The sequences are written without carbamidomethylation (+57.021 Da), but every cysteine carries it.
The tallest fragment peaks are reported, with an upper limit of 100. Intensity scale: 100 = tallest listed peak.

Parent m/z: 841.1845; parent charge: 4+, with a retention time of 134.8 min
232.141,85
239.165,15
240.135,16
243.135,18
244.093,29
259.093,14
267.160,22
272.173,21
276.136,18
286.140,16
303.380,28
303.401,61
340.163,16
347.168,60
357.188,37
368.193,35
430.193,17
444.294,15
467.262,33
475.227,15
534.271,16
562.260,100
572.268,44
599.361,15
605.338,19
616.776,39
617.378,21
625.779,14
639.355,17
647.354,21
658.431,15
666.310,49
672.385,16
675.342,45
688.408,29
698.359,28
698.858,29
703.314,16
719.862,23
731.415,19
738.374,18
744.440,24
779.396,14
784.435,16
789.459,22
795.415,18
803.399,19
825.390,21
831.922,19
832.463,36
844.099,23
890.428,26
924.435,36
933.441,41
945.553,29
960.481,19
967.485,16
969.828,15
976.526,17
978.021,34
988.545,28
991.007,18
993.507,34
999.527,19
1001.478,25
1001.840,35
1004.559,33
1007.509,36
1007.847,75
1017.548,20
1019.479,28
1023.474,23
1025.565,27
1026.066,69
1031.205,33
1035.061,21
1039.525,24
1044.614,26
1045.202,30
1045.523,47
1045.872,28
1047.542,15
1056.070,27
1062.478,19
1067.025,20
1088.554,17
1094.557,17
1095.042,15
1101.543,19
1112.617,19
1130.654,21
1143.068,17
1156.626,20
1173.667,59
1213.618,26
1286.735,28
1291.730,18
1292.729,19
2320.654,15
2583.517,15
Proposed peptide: VEINEETGEHLISGMGELHIEVITNTK(+43.01)IGR (40%)
Measured neutral mass: 3360.709 Da
Annotation: [(232.14, "y2"), (599.36, "y5-H2O"), (617.38, "y5"), (731.42, "y6"), (832.46, "y7"), (844.10, "b23^3"), (945.55, "y8"), (991.01, "y18-NH3^2"), (999.53, "y18^2"), (1007.51, "y27^3"), (1007.85, "y27^3+i"), (1044.61, "y9"), (1045.20, "y28^3"), (1047.54, "y19-NH3^2"), (1056.07, "y19^2"), (1095.04, "b20^2"), (1112.62, "y20^2"), (1156.63, "y10-NH3"), (1173.67, "y10"), (1286.74, "y11")]

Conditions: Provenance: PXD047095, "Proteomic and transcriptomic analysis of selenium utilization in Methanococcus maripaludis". The sample was prepared from Methanococcus maripaludis. Sample details: strain: JJ (DSM 2067); genome: CP026606; material: cells; medium: McSe medium. The protease here was trypsin. Note that the data were acquired on Q Exactive with HCD fragmentation.